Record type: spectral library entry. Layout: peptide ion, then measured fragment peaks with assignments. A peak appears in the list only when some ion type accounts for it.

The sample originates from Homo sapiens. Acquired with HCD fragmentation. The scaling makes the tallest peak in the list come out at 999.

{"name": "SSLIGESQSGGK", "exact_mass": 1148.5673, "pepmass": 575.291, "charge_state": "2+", "mz": [101.07,102.06,129.10,130.09,147.08,147.11,157.06,173.13,175.07,199.18,201.12,227.18,261.15,270.14,288.15,348.19,373.24,401.24,476.25,563.28,692.32,731.33,749.34,862.42,975.50], "intensity": [41,34,59,24,47,56,33,31,58,100,37,38,52,468,245,71,31,29,29,147,110,29,999,374,49], "annotation": ["immonium Q","immonium E","y1-H2O","y1-NH3","a2","y1","b2-H2O","int(SL-CO)","b2","int(LI-CO)","int(SL)","int(LI)","y3","b3-H2O","b3","y4","a4","b4","y5","y6","y7","y8-H2O","y8","y9","y10"]}
Chance of being right: 99%